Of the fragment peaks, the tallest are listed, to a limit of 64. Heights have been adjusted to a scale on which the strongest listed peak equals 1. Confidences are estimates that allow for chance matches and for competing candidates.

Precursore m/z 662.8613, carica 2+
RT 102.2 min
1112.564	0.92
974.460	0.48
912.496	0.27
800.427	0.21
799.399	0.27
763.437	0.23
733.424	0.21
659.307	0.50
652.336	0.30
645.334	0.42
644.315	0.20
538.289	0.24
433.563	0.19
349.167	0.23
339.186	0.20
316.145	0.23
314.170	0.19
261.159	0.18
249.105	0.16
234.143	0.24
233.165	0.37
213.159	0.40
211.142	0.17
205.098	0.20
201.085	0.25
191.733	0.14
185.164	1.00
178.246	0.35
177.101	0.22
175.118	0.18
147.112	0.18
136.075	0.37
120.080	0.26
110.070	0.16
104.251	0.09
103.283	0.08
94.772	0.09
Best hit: LVAELFYNLDK (98%)
Calculated monoisotopic mass: 1323.7075 Da | Intensity explained: 40% | Bond coverage: 5 of 10 | Residues whose order the peaks leave open: L1-V2, A3-E4, Y7-D10
Interpreted peaks: [(147.112, "y1 +K"), (652.336, "y5"), (799.399, "y6 +F"), (912.496, "y7 +L"), (1112.564, "y9 +AE"), (213.159, "b2 +LV"), (185.164, "a2"), (314.170, "internal AEL"), (120.080, "imm(F)"), (136.075, "imm(Y)")]

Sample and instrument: The sample: organism: Saccharomyces cerevisiae. Peptides were produced with trypsin as the protease. Fragmentation type: HCD.